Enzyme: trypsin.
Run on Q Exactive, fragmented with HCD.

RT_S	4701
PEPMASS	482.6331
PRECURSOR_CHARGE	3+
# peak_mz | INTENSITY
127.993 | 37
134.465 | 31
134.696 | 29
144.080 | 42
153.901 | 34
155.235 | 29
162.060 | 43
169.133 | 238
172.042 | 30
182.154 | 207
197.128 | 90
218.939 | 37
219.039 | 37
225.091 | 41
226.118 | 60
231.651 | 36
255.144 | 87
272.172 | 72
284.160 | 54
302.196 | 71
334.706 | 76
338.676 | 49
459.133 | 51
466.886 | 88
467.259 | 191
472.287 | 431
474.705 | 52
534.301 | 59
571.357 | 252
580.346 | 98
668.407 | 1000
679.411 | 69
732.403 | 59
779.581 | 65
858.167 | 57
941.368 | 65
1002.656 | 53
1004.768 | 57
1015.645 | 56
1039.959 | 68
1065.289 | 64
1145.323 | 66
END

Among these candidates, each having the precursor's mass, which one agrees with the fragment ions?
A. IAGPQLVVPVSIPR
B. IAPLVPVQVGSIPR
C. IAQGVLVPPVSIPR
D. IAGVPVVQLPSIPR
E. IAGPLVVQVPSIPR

The answer is IAGPQLVVPVSIPR, option A.

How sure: 0.99
Ions assigned: 668.407 is y6, 472.287 is y4, 571.357 is y5, 169.133 is int VP-CO, 467.259 is b5, 580.346 is b6, 197.128 is int VP, 255.144 is y2-NH3, 334.706 is y6++, 272.172 is y2, 679.411 is b7, 226.118 is int PQ, 284.160 is int PVS